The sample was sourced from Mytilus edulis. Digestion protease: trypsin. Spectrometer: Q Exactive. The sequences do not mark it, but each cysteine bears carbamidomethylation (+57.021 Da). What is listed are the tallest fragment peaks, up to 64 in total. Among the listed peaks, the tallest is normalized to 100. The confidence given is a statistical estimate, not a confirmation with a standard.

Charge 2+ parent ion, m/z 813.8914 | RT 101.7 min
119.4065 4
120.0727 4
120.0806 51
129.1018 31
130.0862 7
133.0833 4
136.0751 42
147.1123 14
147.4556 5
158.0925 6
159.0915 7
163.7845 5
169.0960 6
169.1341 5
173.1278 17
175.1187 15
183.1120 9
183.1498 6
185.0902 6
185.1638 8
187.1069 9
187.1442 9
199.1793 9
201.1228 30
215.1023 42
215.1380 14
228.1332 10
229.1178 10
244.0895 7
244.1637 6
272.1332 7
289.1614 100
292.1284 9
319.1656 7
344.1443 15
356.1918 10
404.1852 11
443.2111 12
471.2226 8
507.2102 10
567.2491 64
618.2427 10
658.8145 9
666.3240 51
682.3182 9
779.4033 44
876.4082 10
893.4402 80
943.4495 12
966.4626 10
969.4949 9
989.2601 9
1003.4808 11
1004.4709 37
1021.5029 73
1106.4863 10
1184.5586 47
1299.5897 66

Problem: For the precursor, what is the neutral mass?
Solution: 1625.768 Da, where the mass equals 2 times (m/z − 1.00728).

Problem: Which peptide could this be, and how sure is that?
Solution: {"VDLDYQNLVYDNR": "high"}

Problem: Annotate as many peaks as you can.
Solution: 136.0751 Imm-Y, 158.0925 y1-17, 175.1187 y1, 187.1069 a2, 201.1228 int(DL-28), 215.1023 b2, 228.1332 int(NL), 229.1178 int(DL), 272.1332 y2-17, 289.1614 y2, 292.1284 int(YQ), 344.1443 int(DLD), 356.1918 int(QNL), 404.1852 y3, 443.2111 b4, 507.2102 int(DLDY), 567.2491 y4, 666.3240 y5, 779.4033 y6, 876.4082 y7-17, 893.4402 y7, 943.4495 b8-18, 1003.4808 y8-18, 1004.4709 y8-17, 1021.5029 y8, 1184.5586 y9, 1299.5897 y10

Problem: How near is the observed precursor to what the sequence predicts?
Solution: By calculation the m/z is 813.8916, which means an error of -0.2 ppm.

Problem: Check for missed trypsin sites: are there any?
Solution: Missed cleavages: none.

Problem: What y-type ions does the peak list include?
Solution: y1, y2, y3, y4, y5, y6, y7, y8, y9 and y10.